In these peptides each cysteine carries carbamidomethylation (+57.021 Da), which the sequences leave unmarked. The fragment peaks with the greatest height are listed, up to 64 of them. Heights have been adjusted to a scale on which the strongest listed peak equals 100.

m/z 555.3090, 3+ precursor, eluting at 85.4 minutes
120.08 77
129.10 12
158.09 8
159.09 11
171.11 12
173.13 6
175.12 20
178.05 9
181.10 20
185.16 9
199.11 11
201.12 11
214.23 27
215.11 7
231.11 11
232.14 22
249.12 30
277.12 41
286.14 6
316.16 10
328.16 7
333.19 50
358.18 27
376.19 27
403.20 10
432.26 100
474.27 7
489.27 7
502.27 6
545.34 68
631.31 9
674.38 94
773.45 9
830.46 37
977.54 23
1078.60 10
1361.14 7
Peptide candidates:
1) EFVLPTFGVEIVTGR [0.99]
Mods: none
Formula: C78H122N18O22
Precursor error: +4.2 ppm
Matched intensity: 84%
Cleavages seen: 12 of 14
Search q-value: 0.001
Taxon: Dreissena polymorpha
Measured neutral mass: 1662.905 Da
Annotation: 432.26 y4; 674.38 y6; 120.08 Imm-F; 545.34 y5; 333.19 y3; 277.12 b2; 249.12 a2; 376.19 b3; 358.18 b3-18; 977.54 y9; 232.14 y2; 175.12 y1; 181.10 int. PT-18; 171.11 int. PT-28; 199.11 int. PT; 201.12 int. VT; 403.20 int. PTFG; 316.16 y3-17; 1078.60 y10; 631.31 int. PTFGVE; 773.45 y7; 158.09 y1-17; 215.11 y2-17; 489.27 b4; 502.27 int. PTFGV; 286.14 int. GVE; 173.13 int. VT-28

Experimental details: Sample from Dreissena polymorpha. Proteins were digested with trypsin. Instrument of acquisition: Q Exactive HF.